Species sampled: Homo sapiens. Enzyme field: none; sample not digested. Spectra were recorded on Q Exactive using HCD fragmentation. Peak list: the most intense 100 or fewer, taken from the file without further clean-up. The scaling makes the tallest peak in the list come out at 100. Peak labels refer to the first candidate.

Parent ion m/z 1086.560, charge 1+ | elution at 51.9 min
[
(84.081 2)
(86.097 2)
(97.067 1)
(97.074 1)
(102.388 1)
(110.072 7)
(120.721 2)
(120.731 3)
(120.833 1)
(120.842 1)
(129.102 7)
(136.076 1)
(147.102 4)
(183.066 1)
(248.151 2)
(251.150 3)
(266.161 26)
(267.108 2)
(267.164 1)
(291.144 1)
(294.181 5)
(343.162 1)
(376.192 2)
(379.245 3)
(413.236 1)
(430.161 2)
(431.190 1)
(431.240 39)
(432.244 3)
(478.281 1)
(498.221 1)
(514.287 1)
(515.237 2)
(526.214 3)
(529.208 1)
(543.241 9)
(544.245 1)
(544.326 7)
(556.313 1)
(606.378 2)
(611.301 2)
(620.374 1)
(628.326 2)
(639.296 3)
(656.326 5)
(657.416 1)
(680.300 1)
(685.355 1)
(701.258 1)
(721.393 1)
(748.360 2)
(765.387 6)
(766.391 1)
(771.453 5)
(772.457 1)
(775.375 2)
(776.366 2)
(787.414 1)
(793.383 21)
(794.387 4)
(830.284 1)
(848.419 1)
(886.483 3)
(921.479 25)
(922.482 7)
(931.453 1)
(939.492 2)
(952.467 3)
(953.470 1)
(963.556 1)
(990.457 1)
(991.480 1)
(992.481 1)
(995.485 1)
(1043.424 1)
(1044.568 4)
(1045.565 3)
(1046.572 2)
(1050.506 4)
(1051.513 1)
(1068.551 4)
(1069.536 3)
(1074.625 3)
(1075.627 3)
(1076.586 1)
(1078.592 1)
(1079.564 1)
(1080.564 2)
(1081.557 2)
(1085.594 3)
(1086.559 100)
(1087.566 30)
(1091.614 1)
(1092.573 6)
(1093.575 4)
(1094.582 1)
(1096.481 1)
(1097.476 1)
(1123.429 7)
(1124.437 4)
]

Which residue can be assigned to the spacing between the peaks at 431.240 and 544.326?
Delta = 113.086; match: leucine or isoleucine (L/I) (residue mass 113.084).

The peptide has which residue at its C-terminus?
Residue: phenylalanine (F).

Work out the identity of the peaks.
imm K-17 (84.081) | imm L/I (86.097) | imm H (110.072) | internal IH (251.150) | internal HK (266.161) | internal HK isotope (267.164) | y2 (294.181) | internal DNL (343.162) | internal IHK (379.245) | b4 (430.161) | y3 (431.240) | y3 isotope (432.244) | internal NLIH (478.281) | b5-17 (526.214) | b5 (543.241) | b5 isotope (544.245) | y4 (544.326) | a6 (628.326) | b6-17 (639.296) | b6 (656.326) | a7 (765.387) | a7 isotope (766.391) | y6 (771.453) | y6 isotope (772.457) | b7-18 (775.375) | b7-17 (776.366) | b7 (793.383) | b7 isotope (794.387) | y7 (886.483) | b8 (921.479) | b8 isotope (922.482) | precursor-18 (1068.551) | precursor-17 (1069.536) | precursor (1086.559) | precursor isotope (1087.566)

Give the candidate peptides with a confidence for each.
1. AEDNLIHKF (confidence 99%)

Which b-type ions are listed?
b4, b5, b6, b7 and b8.

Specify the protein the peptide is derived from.
NACHT, LRR and PYD domains-containing protein 2 (NLRP2, Q9NX02), residues 231 to 239.

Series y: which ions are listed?
y2, y3, y4, y6 and y7.

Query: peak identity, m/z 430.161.
m/z 430.161 = b4; the first 4 residues (AEDN), charge 1+.